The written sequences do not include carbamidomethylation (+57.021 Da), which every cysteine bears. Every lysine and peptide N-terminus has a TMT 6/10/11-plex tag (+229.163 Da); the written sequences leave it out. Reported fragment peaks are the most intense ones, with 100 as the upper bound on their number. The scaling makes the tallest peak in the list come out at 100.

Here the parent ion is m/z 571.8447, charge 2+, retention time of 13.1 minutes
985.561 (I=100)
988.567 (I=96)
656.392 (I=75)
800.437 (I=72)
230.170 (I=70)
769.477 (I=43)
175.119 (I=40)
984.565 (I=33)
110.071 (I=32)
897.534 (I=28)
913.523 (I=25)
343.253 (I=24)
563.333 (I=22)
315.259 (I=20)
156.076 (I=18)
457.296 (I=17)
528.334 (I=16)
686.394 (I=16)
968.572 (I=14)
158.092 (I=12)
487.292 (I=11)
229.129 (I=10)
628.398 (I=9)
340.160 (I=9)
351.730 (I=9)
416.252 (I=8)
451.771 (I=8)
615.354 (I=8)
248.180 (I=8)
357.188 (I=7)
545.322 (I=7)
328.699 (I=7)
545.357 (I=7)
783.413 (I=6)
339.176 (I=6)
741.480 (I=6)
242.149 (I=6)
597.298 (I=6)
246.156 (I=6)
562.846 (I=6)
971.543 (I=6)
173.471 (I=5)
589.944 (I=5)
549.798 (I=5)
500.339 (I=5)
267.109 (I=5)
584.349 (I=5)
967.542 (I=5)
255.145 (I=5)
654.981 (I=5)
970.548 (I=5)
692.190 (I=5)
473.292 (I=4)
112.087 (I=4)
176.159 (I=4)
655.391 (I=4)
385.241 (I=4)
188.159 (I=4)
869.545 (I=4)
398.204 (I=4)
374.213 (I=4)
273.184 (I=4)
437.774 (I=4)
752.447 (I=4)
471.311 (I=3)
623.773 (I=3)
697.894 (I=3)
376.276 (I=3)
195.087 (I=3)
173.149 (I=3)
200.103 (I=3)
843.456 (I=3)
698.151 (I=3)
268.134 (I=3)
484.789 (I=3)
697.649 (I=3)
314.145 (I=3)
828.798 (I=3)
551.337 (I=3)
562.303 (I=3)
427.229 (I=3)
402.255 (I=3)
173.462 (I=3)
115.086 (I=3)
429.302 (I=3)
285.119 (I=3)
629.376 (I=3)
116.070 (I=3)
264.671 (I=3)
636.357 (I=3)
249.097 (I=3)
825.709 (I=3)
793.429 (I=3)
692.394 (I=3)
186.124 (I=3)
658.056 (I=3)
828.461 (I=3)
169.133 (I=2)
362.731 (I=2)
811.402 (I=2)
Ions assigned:
y_1 +R: 175.12
y_2 +A: 246.16
y_3 +Q: 374.21
y_5 +QI: 615.35
y_6 +A: 686.39
y_7 +N: 800.44
b_1 +I: 343.25
b_2 +N: 457.30
b_3 +A: 528.33
b_4 +Q: 656.39
b_5 +I: 769.48
b_6 +Q: 897.53
b_7 +A: 968.57
y_1-NH3: 158.09
y_2-NH3: 229.13
y_3-NH3: 357.19
y_7-NH3: 783.41
b_5-NH3: 752.45
a_1: 315.26
a_2: 429.30
a_3: 500.34
a_4: 628.40
a_5: 741.48
a_6: 869.55
parent-NH3++: 563.33
int. AQ: 200.10
int. QI: 242.15
int. NAQ: 314.15
int. NAQI: 427.23
imm. R-NH3: 112.09
tag ion: 230.17
Candidate: INAQIQAR
Certainty: almost certain, 99%
PTMs: only the fixed ones
Elemental formula: C46[13C]4H88N15[15N]O14
Calculated monoisotopic mass: 1141.6770 Da
Mass error: -1.9 ppm
Share of listed intensity explained: 49%
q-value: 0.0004
Protein: K Homology domain-containing protein (CTHT_0008720, G0S047)
Protein positions: 85-92
Neutral mass: 1141.675 Da

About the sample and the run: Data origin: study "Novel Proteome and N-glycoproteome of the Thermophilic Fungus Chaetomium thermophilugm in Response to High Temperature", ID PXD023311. The sample comes from Thermochaetoides thermophila. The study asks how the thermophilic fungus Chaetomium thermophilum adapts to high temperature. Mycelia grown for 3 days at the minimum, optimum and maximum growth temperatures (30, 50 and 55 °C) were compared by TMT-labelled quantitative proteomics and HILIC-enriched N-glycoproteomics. Recorded for this sample: strain: CGMCC 3.17990; material: mycelium; medium: CCM medium; time: 3 days growth; temperature: 30, 50 and 55 °C mixed in one TMT set; fraction: 2. Cleaved with trypsin. Spectra were acquired by HCD fragmentation; the instrument was Q Exactive Plus.